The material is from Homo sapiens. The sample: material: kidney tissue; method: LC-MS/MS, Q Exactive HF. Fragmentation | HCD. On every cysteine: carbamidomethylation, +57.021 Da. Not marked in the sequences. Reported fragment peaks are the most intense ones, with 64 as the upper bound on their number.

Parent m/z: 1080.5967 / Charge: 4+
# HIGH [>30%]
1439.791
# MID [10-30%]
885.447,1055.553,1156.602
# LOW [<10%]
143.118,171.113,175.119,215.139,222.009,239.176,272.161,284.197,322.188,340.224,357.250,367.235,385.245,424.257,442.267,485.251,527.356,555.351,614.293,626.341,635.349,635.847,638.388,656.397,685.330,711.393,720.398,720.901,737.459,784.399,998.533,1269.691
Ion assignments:
175.119,y1 +R
322.188,y2 +F
485.251,y3 +Y
614.293,y4 +E
685.330,y5 +A
784.399,y6 +V
885.447,y7 +T
998.533,y8 +L
1055.553,y9 +G
1156.602,y10 +T
1269.691,y11 +L
635.349,y11²⁺
1439.791,y13 +VA
720.398,y13²⁺
626.341,y11-H2O²⁺
711.393,y13-H2O²⁺
143.118,internal-VA-CO
171.113,internal-VA
215.139,internal-LT
272.161,internal-LTG
284.197,internal-VAL
385.245,internal-VALT
635.847,y11²⁺+i
720.901,y13²⁺+i
Peptide: VINLKDATSKVALVYGQMNEPPGARARVALTGLTVAEYFR
Est. probability: 90%
Mods: none
Molecular formula: C193H316N54O56S
Precursor error: +7.3 ppm
Bond coverage: 12 of 39
Precursor neutral mass: 4318.358 Da